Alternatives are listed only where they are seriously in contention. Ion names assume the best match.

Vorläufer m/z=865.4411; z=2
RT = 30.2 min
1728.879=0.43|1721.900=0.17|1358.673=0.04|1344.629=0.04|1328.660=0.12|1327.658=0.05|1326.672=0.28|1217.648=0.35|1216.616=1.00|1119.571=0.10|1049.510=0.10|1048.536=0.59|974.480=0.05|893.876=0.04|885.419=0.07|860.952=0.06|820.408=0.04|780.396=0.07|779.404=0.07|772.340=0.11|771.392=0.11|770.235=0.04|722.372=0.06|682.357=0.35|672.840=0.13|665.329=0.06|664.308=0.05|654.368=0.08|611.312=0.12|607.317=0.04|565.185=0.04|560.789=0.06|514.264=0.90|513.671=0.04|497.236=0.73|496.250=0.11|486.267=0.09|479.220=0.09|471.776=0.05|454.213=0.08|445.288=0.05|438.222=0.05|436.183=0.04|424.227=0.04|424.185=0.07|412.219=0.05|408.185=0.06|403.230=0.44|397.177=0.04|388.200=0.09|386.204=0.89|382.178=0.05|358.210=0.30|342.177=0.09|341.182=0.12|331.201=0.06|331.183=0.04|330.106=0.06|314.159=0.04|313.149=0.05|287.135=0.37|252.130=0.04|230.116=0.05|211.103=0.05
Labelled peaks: y(12) at 1216.62, b(5) at 514.26, b(4) at 386.20, b(5)-NH3 at 497.24, y(10) at 1048.54, b(3) at 287.14, b(7) at 682.36, a(4) at 358.21, y(13)-H2O at 1326.67, y(13)++ at 672.84, b(6) at 611.31, b(5)-H2O at 496.25, y(11) at 1119.57, a(5) at 486.27, int. NVQ at 342.18, b(8) at 779.40, y(6) at 722.37, y(3) at 331.20, b(7)-NH3 at 665.33, y(13)-NH3 at 1327.66, int. ASA at 230.12
Plausible peptides:
1. TANVQPAPASAYDLSPK (near certain)
Theoretical neutral mass: 1728.8683 Da | Precursor error: -0.4 ppm | Backbone bonds with an ion: 8 of 16 | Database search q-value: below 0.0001 | Protein: Acetolactate synthase small subunit (CCNA_02186, A0A0H3CBE5) | Protein's organism: Caulobacter vibrioides | Precursor neutral mass: 1728.868 Da

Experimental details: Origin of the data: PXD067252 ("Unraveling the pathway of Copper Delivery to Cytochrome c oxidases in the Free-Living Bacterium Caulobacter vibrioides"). Sample organism: Caulobacter vibrioides NA1000. The sample: strain: NA1000; material: whole cells. The sample was digested using trypsin. The mass spectrometer was timsTOF Pro.